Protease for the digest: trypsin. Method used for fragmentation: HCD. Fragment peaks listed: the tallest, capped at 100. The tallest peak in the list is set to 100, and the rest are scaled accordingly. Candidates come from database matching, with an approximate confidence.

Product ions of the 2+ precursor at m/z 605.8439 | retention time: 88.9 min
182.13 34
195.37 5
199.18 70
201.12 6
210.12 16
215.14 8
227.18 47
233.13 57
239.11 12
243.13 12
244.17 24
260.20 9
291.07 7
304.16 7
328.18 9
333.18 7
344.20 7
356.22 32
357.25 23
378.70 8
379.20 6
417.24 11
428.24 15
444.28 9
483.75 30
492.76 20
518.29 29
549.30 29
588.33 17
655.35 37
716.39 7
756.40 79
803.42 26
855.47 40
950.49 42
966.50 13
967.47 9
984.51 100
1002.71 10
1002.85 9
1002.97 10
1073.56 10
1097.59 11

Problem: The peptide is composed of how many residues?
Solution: 10 residues in total.

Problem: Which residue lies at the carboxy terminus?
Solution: Arginine (R).

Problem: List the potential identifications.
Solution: LLEVTHTLER
Conf.: near certain, 99%

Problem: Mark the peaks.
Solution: y2 304.16; y3 417.24; y4 518.29; y5 655.35; y5(2+) 328.18; y6 756.40; y6(2+) 378.70; y7 855.47; y7(2+) 428.24; y8 984.51; y8(2+) 492.76; y9 1097.59; y9(2+) 549.30; b2 227.18; b3 356.22; y8-18 966.50; y8-18(2+) 483.75; a2 199.18; internal-VT 201.12; internal-TL 215.14; internal-TH 239.11; internal-LE 243.13
Probably co-isolated: M[Oxidation]IFSQGSSPLK (2+, m/z 605.81): y2 260.20; y3 357.25; y4 444.28; y6 588.33; y7 716.39; y8 803.42; y9 950.49